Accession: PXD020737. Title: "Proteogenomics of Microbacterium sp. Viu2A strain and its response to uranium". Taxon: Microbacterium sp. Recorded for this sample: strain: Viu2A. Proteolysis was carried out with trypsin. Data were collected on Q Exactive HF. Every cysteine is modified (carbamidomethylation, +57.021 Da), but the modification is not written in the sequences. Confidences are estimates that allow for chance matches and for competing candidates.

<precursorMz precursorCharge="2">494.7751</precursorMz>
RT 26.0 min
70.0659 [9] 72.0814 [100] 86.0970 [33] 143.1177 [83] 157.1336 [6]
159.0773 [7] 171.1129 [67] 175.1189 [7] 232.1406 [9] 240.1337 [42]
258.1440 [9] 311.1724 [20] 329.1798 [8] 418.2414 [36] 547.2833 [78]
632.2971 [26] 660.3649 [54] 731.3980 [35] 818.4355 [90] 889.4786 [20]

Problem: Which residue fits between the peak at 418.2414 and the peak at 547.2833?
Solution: The gap comes to 129.0419. The residue that fits is glutamate (E), residue mass 129.0426.

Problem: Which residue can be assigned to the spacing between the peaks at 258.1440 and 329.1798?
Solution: The observed gap, 71.0358, agrees with the residue mass of alanine (A), 71.0371.

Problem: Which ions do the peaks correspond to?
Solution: imm V (72.0814); y8 (818.4355); a2 (143.1177); y5 (547.2833); b2 (171.1129); y6 (660.3649); b3-H2O (240.1337); y4 (418.2414); y7 (731.3980); imm L/I (86.0970); y9 (889.4786); b4-H2O (311.1724); b3 (258.1440); b4 (329.1798); y1 (175.1189); AS internal (159.0773)

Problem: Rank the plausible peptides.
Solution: VASAIETAAR
Posterior probability: 99%

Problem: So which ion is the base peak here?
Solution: The ion observed at m/z 72.0814 is imm V. It represents the immonium ion of valine.